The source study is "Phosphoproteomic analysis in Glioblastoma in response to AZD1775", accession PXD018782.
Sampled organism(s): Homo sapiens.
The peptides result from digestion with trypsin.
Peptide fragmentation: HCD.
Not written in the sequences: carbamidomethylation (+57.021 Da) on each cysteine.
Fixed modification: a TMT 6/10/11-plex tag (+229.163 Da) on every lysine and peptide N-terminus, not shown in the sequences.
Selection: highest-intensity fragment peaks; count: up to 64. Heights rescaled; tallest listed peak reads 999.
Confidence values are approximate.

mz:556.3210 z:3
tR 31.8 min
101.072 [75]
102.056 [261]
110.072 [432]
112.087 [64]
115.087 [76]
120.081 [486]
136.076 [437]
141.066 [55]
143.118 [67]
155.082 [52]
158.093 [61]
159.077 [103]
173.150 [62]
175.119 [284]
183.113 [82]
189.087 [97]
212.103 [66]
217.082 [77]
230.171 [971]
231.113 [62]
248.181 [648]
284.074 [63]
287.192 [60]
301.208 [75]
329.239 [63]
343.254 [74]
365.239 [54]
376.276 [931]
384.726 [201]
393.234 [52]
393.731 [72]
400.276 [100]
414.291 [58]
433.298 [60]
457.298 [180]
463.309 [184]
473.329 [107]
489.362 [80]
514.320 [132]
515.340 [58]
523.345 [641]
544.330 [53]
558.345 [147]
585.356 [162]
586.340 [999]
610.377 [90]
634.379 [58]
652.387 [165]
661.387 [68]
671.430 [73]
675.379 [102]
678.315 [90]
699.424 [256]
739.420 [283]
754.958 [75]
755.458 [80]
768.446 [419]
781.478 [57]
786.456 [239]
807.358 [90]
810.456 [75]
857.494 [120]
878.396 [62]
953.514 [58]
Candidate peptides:
1) GLGEISAASEFK	very high, 99%
Molecular formula: C69[13C]8H125N15[15N]2O23
Monoisotopic mass: 1665.9343 Da
Explained intensity: 59%
Backbone bonds with an ion: 11 of 11
Protein match: Neural cell adhesion molecule 1 (NCAM1, P13591)
Species: Homo sapiens
Stretches of unproven order: none
Matched peaks: 376.276 = y_1 | 523.345 = y_2 | 652.387 = y_3 | 739.420 = y_4 | 810.456 = y_5 | 287.192 = b_1 | 400.276 = b_2 | 457.298 = b_3 | 586.340 = b_4 | 699.424 = b_5 | 786.456 = b_6 | 857.494 = b_7 | 634.379 = y_3-H2O | 768.446 = b_6-H2O | 558.345 = a_4 | 671.430 = a_5 | 141.066 = internal SA-H2O | 159.077 = internal SA | 189.087 = internal SE-CO | 217.082 = internal SE | 102.056 = imm E | 120.081 = imm F | 230.171 = whole tag